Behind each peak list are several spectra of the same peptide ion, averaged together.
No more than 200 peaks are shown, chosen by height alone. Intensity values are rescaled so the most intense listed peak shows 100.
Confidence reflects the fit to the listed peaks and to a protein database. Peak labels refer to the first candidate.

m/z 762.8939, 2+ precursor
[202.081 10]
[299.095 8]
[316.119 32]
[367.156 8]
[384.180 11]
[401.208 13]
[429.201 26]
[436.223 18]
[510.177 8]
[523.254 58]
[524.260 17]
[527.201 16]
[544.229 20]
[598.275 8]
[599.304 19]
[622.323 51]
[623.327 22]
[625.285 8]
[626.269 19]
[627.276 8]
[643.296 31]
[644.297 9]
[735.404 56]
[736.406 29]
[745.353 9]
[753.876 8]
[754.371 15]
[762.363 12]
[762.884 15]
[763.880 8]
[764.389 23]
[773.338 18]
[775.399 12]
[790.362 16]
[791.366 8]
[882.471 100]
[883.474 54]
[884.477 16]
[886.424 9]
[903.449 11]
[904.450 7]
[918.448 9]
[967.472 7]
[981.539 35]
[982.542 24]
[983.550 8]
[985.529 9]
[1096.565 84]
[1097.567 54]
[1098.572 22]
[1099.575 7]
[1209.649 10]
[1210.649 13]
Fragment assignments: 436.223 [y4]; 523.254 [y5]; 622.323 [y6]; 735.404 [y7]; 882.471 [y8]; 981.539 [y9]; 1096.565 [y10]; 1209.649 [y11]; 202.081 [b2]; 316.119 [b3]; 429.201 [b4]; 544.229 [b5]; 643.296 [b6]; 790.362 [b7]; 903.449 [b8]; 299.095 [b3-NH3]; 527.201 [b5-NH3]; 625.285 [b6-H2O]; 626.269 [b6-NH3]; 773.338 [b7-NH3]; 886.424 [b8-NH3]; 401.208 [a4]; 762.363 [a7]; 753.876 [p-H2O++]; 754.371 [p-NH3++]; 762.884 [p++]; 524.260 [y5 isotope]; 623.327 [y6 isotope]; 627.276 [b6-NH3 isotope]; 644.297 [b6 isotope]; 736.406 [y7 isotope]; 791.366 [b7 isotope]; 883.474 [y8 isotope]; 884.477 [y8 2nd isotope]; 904.450 [b8 isotope]; 982.542 [y9 isotope]; 983.550 [y9 2nd isotope]; 1097.567 [y10 isotope]; 1098.572 [y10 2nd isotope]; 1099.575 [y10 3rd isotope]; 1210.649 [y11 isotope]
First choice: SNNIDVFLVSGGFR
Assignment confidence: 99%
Molecular formula: C68H105N19O21
Explained intensity: 88%
Residues the ladder does not order: S1-N2, G11-R14

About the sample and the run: Sample origin: Zea mays. Fragmented using CID.